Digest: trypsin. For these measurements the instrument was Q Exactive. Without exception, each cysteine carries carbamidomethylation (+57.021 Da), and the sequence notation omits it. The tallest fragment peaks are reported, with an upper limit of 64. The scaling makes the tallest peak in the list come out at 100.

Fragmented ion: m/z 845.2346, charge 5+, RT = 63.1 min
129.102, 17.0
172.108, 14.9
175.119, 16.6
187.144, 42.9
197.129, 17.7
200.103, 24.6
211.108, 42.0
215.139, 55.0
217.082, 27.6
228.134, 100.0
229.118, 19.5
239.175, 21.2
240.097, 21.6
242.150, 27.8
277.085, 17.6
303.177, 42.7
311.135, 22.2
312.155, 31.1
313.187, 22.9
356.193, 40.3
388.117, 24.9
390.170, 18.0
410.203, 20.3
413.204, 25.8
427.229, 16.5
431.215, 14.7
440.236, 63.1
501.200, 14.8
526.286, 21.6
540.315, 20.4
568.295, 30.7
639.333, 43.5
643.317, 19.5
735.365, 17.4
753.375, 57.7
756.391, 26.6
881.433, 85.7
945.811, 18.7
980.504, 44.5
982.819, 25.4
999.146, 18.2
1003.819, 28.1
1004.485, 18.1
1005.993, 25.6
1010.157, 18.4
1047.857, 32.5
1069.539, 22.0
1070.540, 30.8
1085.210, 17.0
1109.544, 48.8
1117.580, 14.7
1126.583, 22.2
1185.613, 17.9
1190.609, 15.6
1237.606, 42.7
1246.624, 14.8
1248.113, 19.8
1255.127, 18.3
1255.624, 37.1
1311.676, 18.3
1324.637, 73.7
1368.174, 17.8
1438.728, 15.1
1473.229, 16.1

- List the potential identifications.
  VQQAIDTITLLQM[Oxidation]EIEELKEKNNSLSQEVQNAQHQR - near certain, 99%

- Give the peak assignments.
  {"y_1": 175.119, "y_2": 303.177, "y_3": 440.236, "y_4": 568.295, "y_5": 639.333, "y_6": 753.375, "y_7": 881.433, "y_8": 980.504, "y_9": 1109.544, "y_10": 1237.606, "y_10 3+": 413.204, "y_11": 1324.637, "y_18 2+": 1069.539, "y_20 2+": 1190.609, "y_21 2+": 1255.127, "y_22 2+": 1311.676, "b_2": 228.134, "b_3": 356.193, "b_4": 427.229, "b_5": 540.315, "b_7": 756.391, "b_2-NH3": 211.108, "b_4-NH3": 410.203, "internal QA-CO": 172.108, "internal TI-CO": 187.144, "internal TI-H2O": 197.129, "internal QA": 200.103, "internal TI": 215.139, "internal DT": 217.082, "internal ID": 229.118, "internal LQ": 242.150, "internal M[Oxidation]E": 277.085, "internal QAI": 313.187, "internal M[Oxidation]EI": 390.170, "internal DTIT": 431.215, "y_21 2+ isotope": 1255.624}

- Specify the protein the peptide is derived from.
  Cell division protein ZapB (zapB, P0AF38), residues 15 to 50.

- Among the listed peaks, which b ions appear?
  b2, b3, b4, b5 and b7.

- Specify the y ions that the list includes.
  y1, y2, y3, y4, y5, y6, y7, y8, y9, y10, y11, y18, y20, y21 and y22.